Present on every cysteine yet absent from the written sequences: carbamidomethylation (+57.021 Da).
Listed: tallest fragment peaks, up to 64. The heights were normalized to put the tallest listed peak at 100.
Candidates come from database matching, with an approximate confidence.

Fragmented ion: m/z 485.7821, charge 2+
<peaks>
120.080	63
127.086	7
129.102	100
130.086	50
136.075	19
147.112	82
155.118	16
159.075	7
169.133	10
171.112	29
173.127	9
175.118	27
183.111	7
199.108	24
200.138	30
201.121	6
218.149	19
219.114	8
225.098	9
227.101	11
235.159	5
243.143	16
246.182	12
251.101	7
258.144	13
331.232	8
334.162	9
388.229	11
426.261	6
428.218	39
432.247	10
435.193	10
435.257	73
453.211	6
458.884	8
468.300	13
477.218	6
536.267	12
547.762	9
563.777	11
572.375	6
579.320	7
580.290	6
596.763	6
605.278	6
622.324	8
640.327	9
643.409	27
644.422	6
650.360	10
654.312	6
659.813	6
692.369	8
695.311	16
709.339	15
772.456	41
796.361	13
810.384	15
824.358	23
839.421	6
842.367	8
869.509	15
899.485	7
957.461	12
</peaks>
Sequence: TPEAQIIAK 99%
Modifications: none; Theoretical neutral mass: 969.5495 Da; Error: +0.2 ppm; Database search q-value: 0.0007; Measured neutral mass: 969.550 Da; Stretches of unproven order: Q5-I6
Fragment matches:
y1-H2O	129.102
y1	147.112
y8++	435.257
y1-NH3	130.086
y7	772.456
y2-H2O	200.138
a2	171.112
y6	643.409
b2	199.108
y2	218.149
y8	869.509
b6	640.327
b6-H2O	622.324
y3	331.232
y5	572.375
y2-NH3	201.121

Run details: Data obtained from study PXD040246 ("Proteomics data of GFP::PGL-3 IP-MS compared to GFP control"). The material is from Caenorhabditis elegans. Conditions of this sample: material: embryos; treatment: heat stress (26 °C); extract: GFP-Trap immunoprecipitation. The peptides result from digestion with trypsin. Precursors were fragmented using HCD; instrument: Orbitrap Exploris 480.